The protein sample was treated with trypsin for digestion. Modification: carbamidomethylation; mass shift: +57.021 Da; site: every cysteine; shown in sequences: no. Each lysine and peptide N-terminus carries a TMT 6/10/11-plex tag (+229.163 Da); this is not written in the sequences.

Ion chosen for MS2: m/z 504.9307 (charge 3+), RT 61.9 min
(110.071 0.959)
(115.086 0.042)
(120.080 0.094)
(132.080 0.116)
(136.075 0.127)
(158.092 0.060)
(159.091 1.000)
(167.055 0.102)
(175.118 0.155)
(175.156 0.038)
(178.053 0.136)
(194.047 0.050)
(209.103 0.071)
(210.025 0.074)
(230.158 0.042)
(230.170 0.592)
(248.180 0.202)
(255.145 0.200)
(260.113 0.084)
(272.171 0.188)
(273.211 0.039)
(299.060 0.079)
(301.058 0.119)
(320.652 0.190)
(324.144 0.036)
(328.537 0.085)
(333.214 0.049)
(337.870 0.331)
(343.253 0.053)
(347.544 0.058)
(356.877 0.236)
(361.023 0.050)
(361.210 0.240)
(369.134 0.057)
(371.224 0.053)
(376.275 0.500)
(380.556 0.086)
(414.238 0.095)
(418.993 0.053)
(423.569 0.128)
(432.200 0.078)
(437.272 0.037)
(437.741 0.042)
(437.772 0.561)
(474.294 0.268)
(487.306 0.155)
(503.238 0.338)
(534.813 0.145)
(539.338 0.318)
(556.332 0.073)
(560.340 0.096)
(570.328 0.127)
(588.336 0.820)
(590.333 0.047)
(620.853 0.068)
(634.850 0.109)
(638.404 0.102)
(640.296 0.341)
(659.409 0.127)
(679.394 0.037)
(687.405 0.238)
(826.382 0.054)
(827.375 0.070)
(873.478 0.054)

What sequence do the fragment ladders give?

The precursor at m/z 504.9307 with charge 3+ has a neutral mass of 1511.770 Da.

y-ion ladder, read starting at the C-terminus, from H2O plus a proton (19.018):
y1 175.118: +156.100 = R
y2 272.171: +97.053 = P
y3 432.200: +160.029 = C(+57.02)
y4 503.238: +71.038 = A
y5 640.296: +137.058 = H
y6 826.382: +186.086 = W
Interval from the last y ion to the full peptide (MH+): 686.40 = a gap, left open

In the b series, reading runs from the N-terminus and begins at a proton (1.007):
b1 361.210: +360.203 = M with the terminal +229.16
b2 474.294: +113.084 = L/I
b3 588.336: +114.042 = N
b4 687.405: +99.069 = V
b5 873.478: +186.073 = W

The peptide matched here is MLNVWHACPR; its mass is calculated as 1511.769 Da. The mass differences alone cannot distinguish L from I.

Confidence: 0.99
Fragment annotation: 110.071 -> Imm-H; 158.092 -> y1-NH3; 159.091 -> Imm-W; 175.118 -> y1; 209.103 -> int HA; 230.170 -> whole tag; 255.145 -> y2-NH3; 272.171 -> y2; 320.652 -> y5 2+; 324.144 -> int WH; 333.214 -> a1; 361.210 -> b1; 369.134 -> int HAC; 432.200 -> y3; 474.294 -> b2; 503.238 -> y4; 560.340 -> a3; 570.328 -> b3-H2O; 588.336 -> b3; 640.296 -> y5; 659.409 -> a4; 687.405 -> b4; 826.382 -> y6; 873.478 -> b5